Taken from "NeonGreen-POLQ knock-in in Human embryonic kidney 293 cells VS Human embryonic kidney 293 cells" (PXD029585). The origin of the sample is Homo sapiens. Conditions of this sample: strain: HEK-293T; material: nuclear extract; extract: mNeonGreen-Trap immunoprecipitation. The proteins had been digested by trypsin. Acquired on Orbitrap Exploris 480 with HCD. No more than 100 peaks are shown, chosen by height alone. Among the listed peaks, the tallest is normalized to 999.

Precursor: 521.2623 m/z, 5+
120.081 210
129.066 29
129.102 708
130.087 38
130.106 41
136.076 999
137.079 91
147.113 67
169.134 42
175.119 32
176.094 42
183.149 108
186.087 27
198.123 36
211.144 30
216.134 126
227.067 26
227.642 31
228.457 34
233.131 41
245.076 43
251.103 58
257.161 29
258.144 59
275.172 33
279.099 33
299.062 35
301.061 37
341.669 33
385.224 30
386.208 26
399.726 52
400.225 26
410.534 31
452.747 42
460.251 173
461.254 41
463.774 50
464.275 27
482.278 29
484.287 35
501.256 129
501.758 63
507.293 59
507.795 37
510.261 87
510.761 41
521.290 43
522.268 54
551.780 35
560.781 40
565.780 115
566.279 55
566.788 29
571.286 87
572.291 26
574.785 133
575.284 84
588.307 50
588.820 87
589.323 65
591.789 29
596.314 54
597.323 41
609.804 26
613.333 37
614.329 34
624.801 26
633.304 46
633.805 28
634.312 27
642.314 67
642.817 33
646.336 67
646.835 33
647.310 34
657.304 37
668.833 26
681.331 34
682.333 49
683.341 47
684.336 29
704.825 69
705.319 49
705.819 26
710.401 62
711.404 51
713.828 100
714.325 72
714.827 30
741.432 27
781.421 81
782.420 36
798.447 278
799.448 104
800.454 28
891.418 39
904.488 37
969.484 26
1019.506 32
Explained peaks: 147.113: y1; 275.172: y2; 460.251: y4; 588.307: y5; 798.447: y7; 399.726: y7^2+; 463.774: y8^2+; 507.293: y9^2+; 588.820: y10^2+; 646.336: y11^2+; 245.076: b2; 904.488: b7; 452.747: b7^2+; 1019.506: b8; 510.261: b8^2+; 574.785: b9^2+; 713.828: b11^2+; 129.102: y1-H2O; 130.087: y1-NH3; 257.161: y2-H2O; 258.144: y2-NH3; 386.208: y3-NH3; 571.286: y5-NH3; 781.421: y7-NH3; 227.067: b2-H2O; 501.256: b8-H2O^2+; 565.780: b9-H2O^2+; 647.310: b10-H2O^2+; 704.825: b11-H2O^2+; 183.149: internal PI-CO; 186.087: internal QG; 198.123: internal SK-H2O; 211.144: internal PI; 216.134: internal SK; 251.103: internal YS; 279.099: internal DY; 484.287: internal VRID; 136.076: Imm-Y; 130.106: y1-H2O isotope; 137.079: Imm-Y isotope; 400.225: y7^2+ isotope; 461.254: y4 isotope; 464.275: y8^2+ isotope; 501.758: b8-H2O^2+ isotope; 507.795: y9^2+ isotope; 510.761: b8^2+ isotope; 566.279: b9-H2O^2+ isotope; 572.291: y5-NH3 isotope; 575.284: b9^2+ isotope; 589.323: y10^2+ isotope; 646.835: y11^2+ isotope; 714.325: b11^2+ isotope; 714.827: b11^2+ 2nd isotope; 782.420: y7-NH3 isotope; 799.448: y7 isotope; 800.454: y7 2nd isotope
Candidates: {"EDYKVRIDEYDYSKPIQGQQK": 0.99}
Modifications: none | Formula: C115H176N30O39 | Calculated monoisotopic mass: 2601.2711 Da | Explained intensity: 74% | Backbone bonds with an ion: 13 of 20 | Protein: Succinate dehydrogenase [ubiquinone] flavoprotein subunit, mitochondrial (SDHA, P31040) | Neutral mass: 2601.275 Da | Residues the ladder does not order: E1-D2, Y3-I7, P15-I16, G18-Q19